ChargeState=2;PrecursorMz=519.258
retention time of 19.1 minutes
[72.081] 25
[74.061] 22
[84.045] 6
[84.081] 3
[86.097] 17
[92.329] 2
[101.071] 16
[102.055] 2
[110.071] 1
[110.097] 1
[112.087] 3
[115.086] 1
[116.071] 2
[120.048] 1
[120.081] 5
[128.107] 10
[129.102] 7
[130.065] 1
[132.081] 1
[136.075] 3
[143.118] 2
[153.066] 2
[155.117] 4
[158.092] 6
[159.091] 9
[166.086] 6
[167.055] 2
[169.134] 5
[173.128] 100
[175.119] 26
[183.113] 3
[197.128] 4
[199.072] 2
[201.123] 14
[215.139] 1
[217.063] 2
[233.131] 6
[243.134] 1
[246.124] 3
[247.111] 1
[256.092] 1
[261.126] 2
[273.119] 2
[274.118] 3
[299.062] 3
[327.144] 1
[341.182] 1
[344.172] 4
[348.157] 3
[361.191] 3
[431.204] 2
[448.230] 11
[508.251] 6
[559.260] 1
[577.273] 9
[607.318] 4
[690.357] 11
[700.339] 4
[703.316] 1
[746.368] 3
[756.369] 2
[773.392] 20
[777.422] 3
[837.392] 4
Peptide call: TVM(+15.99)LESWR
Posterior probability: 0.99
Mods: oxidation on M3 | Molecular formula: C45H72N12O14S | Matched intensity: 73% | Bonds covered: 5 of 7 | Measured neutral mass: 1036.501 Da | Order not shown by the fragments: T1-V2, S6-W7
Identified fragments: y1 = 175.119 | y3 = 448.230 | y4 = 577.273 | y5 = 690.357 | y6 = 837.392 | b2 = 201.123 | b3 = 348.157 | y1-NH3 = 158.092 | y2-NH3 = 344.172 | y3-NH3 = 431.204 | y4-H2O = 559.260 | y6-CH4SO = 773.392 | b2-H2O = 183.113 | a1 = 74.061 | a2 = 173.128 | int(LE-CO) = 215.139 | int(M(+15.99)L-CO) = 233.131 | int(LE) = 243.134 | int(SW-CO) = 246.124 | int(VM(+15.99)) = 247.111 | int(M(+15.99)L) = 261.126 | int(SW) = 274.118 | Imm-V = 72.081 | Imm-E-H2O = 84.045 | Imm-L/I = 86.097 | Imm-E = 102.055 | Imm-R-NH3 = 112.087 | Imm-W = 159.091

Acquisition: Proteins were digested with trypsin. Fragmentation = HCD.